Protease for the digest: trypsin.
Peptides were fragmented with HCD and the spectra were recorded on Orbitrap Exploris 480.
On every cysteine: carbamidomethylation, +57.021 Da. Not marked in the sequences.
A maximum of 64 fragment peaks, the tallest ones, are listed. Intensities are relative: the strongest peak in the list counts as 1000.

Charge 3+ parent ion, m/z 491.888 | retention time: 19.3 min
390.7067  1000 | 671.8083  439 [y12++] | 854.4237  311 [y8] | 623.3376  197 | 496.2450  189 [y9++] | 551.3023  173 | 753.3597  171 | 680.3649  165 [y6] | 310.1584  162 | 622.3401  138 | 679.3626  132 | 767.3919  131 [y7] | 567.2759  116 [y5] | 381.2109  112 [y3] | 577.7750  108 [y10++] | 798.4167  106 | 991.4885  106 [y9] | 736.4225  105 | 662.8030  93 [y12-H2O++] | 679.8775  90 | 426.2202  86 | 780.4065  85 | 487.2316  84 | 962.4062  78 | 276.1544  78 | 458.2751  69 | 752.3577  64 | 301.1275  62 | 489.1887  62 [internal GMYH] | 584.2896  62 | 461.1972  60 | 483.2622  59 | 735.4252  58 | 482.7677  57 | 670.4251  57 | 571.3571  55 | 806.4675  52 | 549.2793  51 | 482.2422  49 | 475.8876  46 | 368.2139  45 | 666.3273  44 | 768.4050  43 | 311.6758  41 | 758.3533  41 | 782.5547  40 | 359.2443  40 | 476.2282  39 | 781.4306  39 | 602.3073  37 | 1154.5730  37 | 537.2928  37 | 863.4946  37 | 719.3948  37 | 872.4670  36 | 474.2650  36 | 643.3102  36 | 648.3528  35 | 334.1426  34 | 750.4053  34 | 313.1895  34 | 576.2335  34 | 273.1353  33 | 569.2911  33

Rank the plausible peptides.
MGMYHSSLGEFSK
ID confidence: very strong
Next best: nothing close

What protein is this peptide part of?
Tetratricopeptide repeat protein (BHS09_12195, A0AAE6FYN9), residues 194 to 206; number of other genes with the same peptide: 2.

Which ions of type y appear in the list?
y3, y5, y6, y7, y8, y9, y10 and y12.

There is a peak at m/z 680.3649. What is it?
The signal at m/z 680.3649 corresponds to y6, namely the last 6 residues (LGEFSK), charge 1+.

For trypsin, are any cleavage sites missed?
None were missed.